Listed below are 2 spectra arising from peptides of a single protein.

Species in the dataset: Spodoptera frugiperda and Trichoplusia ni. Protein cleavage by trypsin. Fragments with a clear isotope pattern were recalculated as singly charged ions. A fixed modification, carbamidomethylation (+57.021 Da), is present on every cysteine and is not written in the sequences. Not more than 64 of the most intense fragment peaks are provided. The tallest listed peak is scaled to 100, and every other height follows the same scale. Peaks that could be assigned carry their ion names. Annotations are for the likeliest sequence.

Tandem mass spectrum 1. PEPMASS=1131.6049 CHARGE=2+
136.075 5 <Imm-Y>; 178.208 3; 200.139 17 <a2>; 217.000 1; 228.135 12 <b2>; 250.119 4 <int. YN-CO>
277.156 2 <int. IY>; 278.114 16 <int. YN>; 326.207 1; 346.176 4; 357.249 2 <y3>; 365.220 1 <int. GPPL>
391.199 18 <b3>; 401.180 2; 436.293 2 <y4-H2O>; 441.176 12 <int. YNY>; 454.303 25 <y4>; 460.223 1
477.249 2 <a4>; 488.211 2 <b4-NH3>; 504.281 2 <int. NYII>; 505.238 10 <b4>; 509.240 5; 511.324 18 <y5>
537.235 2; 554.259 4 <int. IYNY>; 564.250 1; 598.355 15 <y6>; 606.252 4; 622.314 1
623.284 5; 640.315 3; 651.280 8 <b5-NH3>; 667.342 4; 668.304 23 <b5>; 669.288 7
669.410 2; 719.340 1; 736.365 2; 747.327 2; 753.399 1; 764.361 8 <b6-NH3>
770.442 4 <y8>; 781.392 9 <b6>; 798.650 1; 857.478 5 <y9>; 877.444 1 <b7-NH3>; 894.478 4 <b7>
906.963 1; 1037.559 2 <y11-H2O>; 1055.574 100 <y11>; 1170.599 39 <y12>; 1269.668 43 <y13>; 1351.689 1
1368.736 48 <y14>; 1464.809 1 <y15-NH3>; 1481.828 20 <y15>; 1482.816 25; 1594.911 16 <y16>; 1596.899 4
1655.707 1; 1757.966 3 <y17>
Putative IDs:
#1 NIYNYIIVVDPTSTASGPPLK [99%]

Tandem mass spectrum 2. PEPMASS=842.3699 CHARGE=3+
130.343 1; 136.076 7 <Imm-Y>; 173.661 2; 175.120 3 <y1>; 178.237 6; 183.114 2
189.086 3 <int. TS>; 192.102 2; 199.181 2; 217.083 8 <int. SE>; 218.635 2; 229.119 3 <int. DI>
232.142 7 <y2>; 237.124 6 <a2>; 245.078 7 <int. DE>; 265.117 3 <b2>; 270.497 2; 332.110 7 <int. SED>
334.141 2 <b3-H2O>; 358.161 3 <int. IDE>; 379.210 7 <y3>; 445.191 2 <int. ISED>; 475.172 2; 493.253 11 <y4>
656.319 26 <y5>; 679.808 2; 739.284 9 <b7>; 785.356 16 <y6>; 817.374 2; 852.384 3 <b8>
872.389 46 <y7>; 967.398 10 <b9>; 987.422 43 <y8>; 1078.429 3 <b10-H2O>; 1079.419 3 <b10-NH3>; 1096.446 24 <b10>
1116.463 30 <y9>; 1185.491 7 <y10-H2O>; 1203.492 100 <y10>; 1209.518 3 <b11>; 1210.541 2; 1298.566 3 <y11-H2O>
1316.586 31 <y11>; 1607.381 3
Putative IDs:
#1 YTSSNADIDEIISEDSEYNFGR [99%]

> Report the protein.
UDP-glucose:glycoprotein glucosyltransferase (LOC113492729, A0A7E5VCZ8, Trichoplusia ni).